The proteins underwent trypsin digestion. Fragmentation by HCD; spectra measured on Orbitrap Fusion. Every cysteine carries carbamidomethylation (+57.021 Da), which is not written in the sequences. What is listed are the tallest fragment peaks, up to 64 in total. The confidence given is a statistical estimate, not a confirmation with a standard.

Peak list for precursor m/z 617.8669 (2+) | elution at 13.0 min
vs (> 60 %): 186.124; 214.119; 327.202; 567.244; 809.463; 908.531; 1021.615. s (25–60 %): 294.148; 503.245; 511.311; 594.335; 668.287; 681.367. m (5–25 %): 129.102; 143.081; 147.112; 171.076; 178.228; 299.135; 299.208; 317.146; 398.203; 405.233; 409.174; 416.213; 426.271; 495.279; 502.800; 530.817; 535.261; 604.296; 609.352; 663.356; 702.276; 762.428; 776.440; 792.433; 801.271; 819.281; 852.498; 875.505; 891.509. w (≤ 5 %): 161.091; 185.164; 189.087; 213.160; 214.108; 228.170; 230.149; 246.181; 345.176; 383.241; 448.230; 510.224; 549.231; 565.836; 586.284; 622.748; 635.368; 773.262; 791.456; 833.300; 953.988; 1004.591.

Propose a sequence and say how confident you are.
NVLVKSPNHVK - very high

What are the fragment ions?
147.112 [y1 +K], 246.181 [y2 +V], 383.241 [y3 +H], 594.335 [y5 +PN], 681.367 [y6 +S], 809.463 [y7 +K], 405.233 [y7²⁺], 908.531 [y8 +V], 1021.615 [y9 +L], 511.311 [y9²⁺], 214.119 [b2 +NV], 327.202 [b3 +L], 426.271 [b4 +V], 852.498 [b8], 495.279 [b9²⁺ +H], 129.102 [y1-H2O], 228.170 [y2-H2O], 663.356 [y6-H2O], 791.456 [y7-H2O], 792.433 [y7-NH3], 891.509 [y8-NH3], 1004.591 [y9-NH3], 502.800 [y9-NH3²⁺], 186.124 [a2], 299.208 [a3], 609.352 [precursor-NH3²⁺], 185.164 [internal-VL-CO], 213.160 [internal-VL], 299.135 [internal-SPN], 448.230 [internal-PNHV]

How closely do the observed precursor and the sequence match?
By calculation the m/z is 617.8670, which means an error of -0.1 ppm.

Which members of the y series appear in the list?
y1, y2, y3, y5, y6, y7, y8 and y9.

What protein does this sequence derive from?
Receptor tyrosine-protein kinase erbB-2 (ERBB2, P04626), residues 850 to 860 (shared; other genes: 1).